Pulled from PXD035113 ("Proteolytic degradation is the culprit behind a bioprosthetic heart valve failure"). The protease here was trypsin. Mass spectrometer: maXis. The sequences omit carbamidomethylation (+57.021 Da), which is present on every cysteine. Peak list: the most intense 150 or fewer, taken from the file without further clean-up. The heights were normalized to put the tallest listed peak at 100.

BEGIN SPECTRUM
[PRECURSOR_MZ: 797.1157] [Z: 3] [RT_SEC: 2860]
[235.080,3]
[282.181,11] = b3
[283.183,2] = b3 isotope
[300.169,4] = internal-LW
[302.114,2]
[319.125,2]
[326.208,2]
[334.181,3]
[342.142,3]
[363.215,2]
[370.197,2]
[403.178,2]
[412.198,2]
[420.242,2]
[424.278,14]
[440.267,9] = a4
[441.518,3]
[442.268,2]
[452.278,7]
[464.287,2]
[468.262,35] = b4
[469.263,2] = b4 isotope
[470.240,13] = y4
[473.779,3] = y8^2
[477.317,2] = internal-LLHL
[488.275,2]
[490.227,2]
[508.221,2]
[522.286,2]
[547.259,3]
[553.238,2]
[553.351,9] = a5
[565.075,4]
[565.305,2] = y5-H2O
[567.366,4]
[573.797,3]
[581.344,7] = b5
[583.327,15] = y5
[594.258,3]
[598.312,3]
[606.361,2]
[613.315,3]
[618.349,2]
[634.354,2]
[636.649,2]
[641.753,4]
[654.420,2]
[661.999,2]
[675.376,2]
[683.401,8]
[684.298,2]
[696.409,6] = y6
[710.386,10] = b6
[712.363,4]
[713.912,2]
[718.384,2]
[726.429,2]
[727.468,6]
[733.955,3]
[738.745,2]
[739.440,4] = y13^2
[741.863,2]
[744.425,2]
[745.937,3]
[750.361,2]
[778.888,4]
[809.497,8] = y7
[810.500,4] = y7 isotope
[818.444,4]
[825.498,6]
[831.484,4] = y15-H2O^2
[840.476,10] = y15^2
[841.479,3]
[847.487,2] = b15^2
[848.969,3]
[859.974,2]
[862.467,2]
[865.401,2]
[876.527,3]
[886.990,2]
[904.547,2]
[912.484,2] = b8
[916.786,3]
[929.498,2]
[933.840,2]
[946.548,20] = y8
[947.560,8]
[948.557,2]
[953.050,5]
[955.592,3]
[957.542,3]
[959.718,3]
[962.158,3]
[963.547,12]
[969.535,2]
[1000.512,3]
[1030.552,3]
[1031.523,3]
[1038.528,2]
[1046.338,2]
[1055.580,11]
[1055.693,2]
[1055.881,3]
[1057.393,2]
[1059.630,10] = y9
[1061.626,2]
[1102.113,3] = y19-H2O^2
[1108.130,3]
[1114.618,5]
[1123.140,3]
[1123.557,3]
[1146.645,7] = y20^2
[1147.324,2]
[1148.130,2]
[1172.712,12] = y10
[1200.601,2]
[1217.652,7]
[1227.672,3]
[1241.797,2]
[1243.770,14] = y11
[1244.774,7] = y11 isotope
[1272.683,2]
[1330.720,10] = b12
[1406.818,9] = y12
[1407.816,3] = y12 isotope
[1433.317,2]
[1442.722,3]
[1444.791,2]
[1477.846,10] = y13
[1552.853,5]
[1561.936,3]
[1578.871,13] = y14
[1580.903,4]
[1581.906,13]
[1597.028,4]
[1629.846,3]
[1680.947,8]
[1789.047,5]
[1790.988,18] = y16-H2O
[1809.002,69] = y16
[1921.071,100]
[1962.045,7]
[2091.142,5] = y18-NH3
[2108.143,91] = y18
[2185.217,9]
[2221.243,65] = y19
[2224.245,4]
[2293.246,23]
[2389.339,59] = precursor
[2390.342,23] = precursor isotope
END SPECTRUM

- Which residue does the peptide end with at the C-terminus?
  Lysine [K].

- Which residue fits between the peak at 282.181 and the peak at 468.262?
  Observed difference: 186.081. Matching residue: tryptophan (W). Residue mass: 186.079.

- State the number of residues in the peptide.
  A total of 21 residues.

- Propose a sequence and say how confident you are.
  PALWIETTAYALLHLLLHEGK (firm, 99%)

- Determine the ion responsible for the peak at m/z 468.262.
  That's b4 at m/z 468.262, in other words the first 4 residues (PALW), charge 1+.

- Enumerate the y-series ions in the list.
  y4, y5, y6, y7, y8, y9, y10, y11, y12, y13, y14, y15, y16, y18, y19 and y20.

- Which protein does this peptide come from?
  Complement C4-A (C4A, P0C0L4), residues 1258 to 1278; the same sequence is also encoded elsewhere (other genes: 1).